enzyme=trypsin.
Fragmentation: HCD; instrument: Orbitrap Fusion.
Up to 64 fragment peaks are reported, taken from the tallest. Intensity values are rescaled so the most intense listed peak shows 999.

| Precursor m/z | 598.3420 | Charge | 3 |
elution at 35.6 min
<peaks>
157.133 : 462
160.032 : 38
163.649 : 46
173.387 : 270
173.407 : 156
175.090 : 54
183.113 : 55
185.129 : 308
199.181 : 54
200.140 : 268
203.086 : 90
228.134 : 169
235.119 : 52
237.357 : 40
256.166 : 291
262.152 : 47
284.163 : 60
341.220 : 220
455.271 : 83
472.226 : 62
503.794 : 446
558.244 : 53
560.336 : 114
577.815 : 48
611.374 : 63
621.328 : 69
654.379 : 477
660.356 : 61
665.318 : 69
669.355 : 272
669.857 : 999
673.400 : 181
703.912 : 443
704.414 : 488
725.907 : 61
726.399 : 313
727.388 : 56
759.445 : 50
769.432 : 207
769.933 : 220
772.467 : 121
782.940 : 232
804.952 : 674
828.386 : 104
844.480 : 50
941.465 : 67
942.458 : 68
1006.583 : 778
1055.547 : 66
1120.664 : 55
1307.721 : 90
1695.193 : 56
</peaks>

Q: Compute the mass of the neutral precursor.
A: The value is 1792.004 Da, the product of (m/z − 1.00728) and 3.

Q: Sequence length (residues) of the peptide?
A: Residue count: 18.

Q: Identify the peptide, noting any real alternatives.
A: AIAMVSTLPHVSAVALGR - 99%

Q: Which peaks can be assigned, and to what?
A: {"157.133": "a2", "175.090": "internal AM-CO", "185.129": "b2", "203.086": "internal AM", "235.119": "internal PH", "256.166": "b3", "341.220": "internal VALG", "455.271": "y9²⁺", "503.794": "y10²⁺", "560.336": "y11²⁺", "654.379": "y13²⁺", "673.400": "y7", "703.912": "y14²⁺", "704.414": "y14²⁺ iso1", "769.432": "y15²⁺", "769.933": "y15²⁺ iso1", "772.467": "y8", "804.952": "y16²⁺", "1006.583": "y10"}

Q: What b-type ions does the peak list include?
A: b2 and b3.

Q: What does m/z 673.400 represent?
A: For m/z 673.400, the assignment is y7: the last 7 residues (SAVALGR), charge 1+.

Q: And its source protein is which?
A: Prephenate dehydrogenase (FEAC_23620, A0A0D8FRH6), residues 182 to 199.

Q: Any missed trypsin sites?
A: Count: 0.